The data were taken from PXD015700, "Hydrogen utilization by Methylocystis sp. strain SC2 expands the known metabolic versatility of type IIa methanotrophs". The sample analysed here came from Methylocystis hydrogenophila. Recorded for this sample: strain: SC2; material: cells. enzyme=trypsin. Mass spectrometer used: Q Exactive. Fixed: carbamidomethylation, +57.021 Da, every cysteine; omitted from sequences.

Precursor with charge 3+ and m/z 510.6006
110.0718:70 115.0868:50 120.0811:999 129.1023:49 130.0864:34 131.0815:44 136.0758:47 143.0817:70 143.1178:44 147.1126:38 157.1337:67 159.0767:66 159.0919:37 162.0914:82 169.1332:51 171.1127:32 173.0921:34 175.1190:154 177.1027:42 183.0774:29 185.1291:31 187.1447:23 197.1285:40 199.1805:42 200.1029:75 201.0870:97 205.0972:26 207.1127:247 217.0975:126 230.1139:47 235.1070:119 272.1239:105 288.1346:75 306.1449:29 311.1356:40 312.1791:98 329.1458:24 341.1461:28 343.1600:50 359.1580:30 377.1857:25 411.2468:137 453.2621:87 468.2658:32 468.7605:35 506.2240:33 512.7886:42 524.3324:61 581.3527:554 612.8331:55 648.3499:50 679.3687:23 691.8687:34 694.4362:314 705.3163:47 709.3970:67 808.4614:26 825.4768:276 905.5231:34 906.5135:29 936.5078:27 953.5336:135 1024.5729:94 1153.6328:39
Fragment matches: 110.0718 immonium H, 115.0868 int. AA-CO, 120.0811 immonium F, 131.0815 int. SA-CO, 143.0817 int. AA, 143.1178 int. LG-CO, 159.0767 int. SA, 171.1127 int. LG, 173.0921 int. AE-CO, 175.1190 y(1), 183.0774 int. AE-H2O, 200.1029 int. AQ, 201.0870 int. AE, 207.1127 a(2), 217.0975 b(2)-H2O, 230.1139 int. SAA, 235.1070 b(2), 272.1239 int. AAE, 288.1346 b(3)-H2O, 306.1449 b(3), 311.1356 int. EAQ-H2O, 312.1791 y(2), 329.1458 int. EAQ, 343.1600 int. AAEA, 359.1580 int. SAAE, 377.1857 b(4), 411.2468 y(3), 468.7605 y(8)-NH3(2+), 506.2240 b(5), 512.7886 y(9)(2+), 524.3324 y(4), 581.3527 y(5), 612.8331 y(11)(2+), 648.3499 y(12)(2+), 691.8687 y(13)(2+), 694.4362 y(6), 705.3163 b(7), 808.4614 y(7)-NH3, 825.4768 y(7), 936.5078 y(8)-NH3, 953.5336 y(8), 1024.5729 y(9)
ID: FSAAEAQMLGLVHR
Probability: 99%
Modified residues: none | Chemical formula: C67H108N20O19S | Monoisotopic mass: 1528.7820 Da | Explained intensity: 83% | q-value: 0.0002 | Source protein: Enoyl-CoA hydratase/isomerase family protein (EHO51_11195, A0A3G8M5I3) | Position in protein: 168-181 | Residues the ladder does not order: none